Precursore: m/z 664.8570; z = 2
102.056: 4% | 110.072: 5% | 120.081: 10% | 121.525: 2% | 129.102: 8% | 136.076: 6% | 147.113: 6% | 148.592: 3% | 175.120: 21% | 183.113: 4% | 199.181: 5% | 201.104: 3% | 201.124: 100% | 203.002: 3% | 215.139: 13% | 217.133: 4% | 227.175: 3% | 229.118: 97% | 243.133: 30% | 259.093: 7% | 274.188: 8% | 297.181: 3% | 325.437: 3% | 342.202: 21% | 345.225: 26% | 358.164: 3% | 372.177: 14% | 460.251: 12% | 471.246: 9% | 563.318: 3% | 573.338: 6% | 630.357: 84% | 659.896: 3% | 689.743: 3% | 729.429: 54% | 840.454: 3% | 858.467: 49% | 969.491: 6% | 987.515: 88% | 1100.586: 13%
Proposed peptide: DLIEEVGLDAVR (99%)
Modifications: none
Monoisotopic mass: 1327.6983 Da
Mass error: +0.8 ppm
Share of listed intensity explained: 91%
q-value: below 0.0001
From protein: Arginine--tRNA ligase (argS, P46906)
Protein positions: 395-406
Organism: Bacillus subtilis
Observed mass: 1327.699 Da
Labelled peaks: 102.056 Imm-E, 175.120 y1, 199.181 int. LI-CO, 201.124 a2, 215.139 int. IE-CO, 227.175 int. LI, 229.118 b2, 243.133 int. IE, 259.093 int. EE, 274.188 y2, 342.202 b3, 345.225 y3, 358.164 int. EEV, 372.177 int. IEE, 460.251 y4, 471.246 b4, 573.338 y5, 630.357 y6, 729.429 y7, 840.454 y8-H2O, 858.467 y8, 969.491 y9-H2O, 987.515 y9, 1100.586 y10

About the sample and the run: Organism(s): Bacillus subtilis subsp. subtilis str. 168. Sample details: strain: 168. Protease for the digest: trypsin. The spectra were recorded on Q Exactive.